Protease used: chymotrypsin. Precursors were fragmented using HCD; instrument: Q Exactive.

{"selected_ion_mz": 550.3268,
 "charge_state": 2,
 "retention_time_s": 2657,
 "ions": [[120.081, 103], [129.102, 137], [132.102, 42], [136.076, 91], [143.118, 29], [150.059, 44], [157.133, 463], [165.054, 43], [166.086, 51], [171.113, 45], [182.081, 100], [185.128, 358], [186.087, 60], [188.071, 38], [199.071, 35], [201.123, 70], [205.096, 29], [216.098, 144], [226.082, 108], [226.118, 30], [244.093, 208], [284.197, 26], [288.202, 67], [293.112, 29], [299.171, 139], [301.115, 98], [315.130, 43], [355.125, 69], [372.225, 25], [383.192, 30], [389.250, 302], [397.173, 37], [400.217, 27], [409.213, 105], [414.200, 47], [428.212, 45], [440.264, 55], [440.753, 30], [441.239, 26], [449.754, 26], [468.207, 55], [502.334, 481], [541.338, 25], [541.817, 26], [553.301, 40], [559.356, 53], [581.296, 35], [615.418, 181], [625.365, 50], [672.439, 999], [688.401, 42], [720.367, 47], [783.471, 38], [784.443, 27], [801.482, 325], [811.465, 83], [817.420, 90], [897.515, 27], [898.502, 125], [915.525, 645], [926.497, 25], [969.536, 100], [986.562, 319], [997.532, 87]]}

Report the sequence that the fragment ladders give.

Precursor m/z = 550.3268, charge = 2+, neutral mass = 1098.639 Da.

y series, read from the C-terminus, starting from water plus a proton (19.018):
y1 132.102: +113.084 = L/I
y2 288.202: +156.100 = R
y3 389.250: +101.048 = T
y4 502.334: +113.084 = L/I
y5 615.418: +113.084 = L/I
y6 672.439: +57.021 = G
y7 801.482: +129.043 = E
y8 915.525: +114.043 = N
y9 986.562: +71.037 = A
Intact peptide (MH+) less the final y ion: 113.08 = L/I

b series, read from the N-terminus, starting from a proton (1.007):
b2 185.128: +184.121 = a gap, perhaps A + L/I
b3 299.171: +114.043 = N
b4 428.212: +129.041 = E

The matching sequence is LANEGLITRL, which has a calculated mass of 1098.640 Da. Caveat: nothing in these steps tells L from I.

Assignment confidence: almost certain, 99%
Ion assignments:
mz,ion
132.102,y1
288.202,y2
389.250,y3
502.334,y4
615.418,y5
672.439,y6
801.482,y7
915.525,y8
986.562,y9
185.128,b2
299.171,b3
428.212,b4
372.225,y3-NH3
783.471,y7-H2O
897.515,y8-H2O
898.502,y8-NH3
449.754,y8-NH3^2+
969.536,y9-NH3
468.207,b5-NH3
581.296,b6-NH3
157.133,a2
400.217,a4
541.817,parent-NH3^2+
143.118,internal GL-CO
171.113,internal GL
186.087,internal AN
216.098,internal NE-CO
226.082,internal NE-H2O
244.093,internal NE
284.197,internal GLI
301.115,internal NEG
315.130,internal ANE
414.200,internal NEGL